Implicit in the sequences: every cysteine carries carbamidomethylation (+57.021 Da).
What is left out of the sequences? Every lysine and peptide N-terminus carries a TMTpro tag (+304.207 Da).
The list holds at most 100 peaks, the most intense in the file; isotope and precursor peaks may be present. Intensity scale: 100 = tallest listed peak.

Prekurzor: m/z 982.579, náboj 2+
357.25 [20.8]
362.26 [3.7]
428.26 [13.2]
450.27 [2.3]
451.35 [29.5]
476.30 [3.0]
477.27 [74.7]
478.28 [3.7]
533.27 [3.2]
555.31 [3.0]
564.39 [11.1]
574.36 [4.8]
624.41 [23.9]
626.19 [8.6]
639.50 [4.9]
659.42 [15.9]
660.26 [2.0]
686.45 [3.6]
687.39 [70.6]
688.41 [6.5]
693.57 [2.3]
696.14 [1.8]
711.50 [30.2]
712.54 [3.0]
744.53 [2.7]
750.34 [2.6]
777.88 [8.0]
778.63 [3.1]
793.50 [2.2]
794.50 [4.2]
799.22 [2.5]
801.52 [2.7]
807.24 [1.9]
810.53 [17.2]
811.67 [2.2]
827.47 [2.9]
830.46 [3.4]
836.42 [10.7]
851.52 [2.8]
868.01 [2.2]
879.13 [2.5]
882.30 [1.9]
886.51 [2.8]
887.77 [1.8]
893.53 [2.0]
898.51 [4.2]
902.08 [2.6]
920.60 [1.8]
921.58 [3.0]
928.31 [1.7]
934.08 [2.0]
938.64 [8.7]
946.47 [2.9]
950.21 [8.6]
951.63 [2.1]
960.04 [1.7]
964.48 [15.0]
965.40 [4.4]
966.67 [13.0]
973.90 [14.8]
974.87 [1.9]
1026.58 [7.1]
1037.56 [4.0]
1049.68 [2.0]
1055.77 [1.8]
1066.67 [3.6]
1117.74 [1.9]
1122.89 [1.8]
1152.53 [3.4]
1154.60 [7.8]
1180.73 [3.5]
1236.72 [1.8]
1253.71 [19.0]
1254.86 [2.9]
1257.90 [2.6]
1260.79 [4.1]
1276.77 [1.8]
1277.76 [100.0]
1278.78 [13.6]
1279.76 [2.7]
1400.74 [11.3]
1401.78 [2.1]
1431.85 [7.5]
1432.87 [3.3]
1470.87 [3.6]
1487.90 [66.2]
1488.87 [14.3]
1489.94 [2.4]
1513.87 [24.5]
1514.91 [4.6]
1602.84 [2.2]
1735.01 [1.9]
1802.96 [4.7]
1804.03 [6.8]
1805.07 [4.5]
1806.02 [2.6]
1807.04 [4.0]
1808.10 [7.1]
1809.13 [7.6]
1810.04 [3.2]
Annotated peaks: y1 (451.35), y2 (564.39), y3 (711.50), y4 (810.53), y5 (938.64), y6 (1066.67), y7 (1180.73), y8 (1277.76), y8 2+ (639.50), y10 (1487.90), y10 2+ (744.53), y11 (1602.84), b1 (362.26), b2 (477.27), b3 (574.36), b4 (687.39), b6 (898.51), b7 (1026.58), b8 (1154.60), b9 (1253.71), b10 (1400.74), b11 (1513.87), y3-H2O (693.57), y5-H2O (920.60), y5-NH3 (921.58), y6-NH3 (1049.68), y8-NH3 (1260.79), y10-NH3 (1470.87), a4 (659.42), prec-H2O 2+ (973.90), b2 isotope (478.28), b4 isotope (688.41), y3 isotope (712.54), y4 isotope (811.67), b9 isotope (1254.86), y8 isotope (1278.78), b10 isotope (1401.78), y10 isotope (1488.87), b11 isotope (1514.91)
Candidates, best first:
1. GDPIPNQQVFIK | 0.99
Molecular formula: C78[13C]14H148N18[15N]4O24
Monoisotopic mass: 1963.1388 Da
Share of listed intensity explained: 69%
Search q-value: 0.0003
Organism: Rattus norvegicus
Measured neutral mass: 1963.143 Da

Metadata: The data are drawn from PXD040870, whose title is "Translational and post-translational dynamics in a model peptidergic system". The sample was taken from Rattus norvegicus. Recorded for this sample: strain: Sprague Dawley; material: supraoptic nucleus (neuronal cell bodies); group: treatments mixed within TMT plex: control and 48 h water deprivation; fraction: 13. The digestion used trypsin. For these measurements the instrument was Orbitrap Fusion Lumos and fragmentation was done by CID. Fragment masses are of low resolution, good to about 0.5 m/z.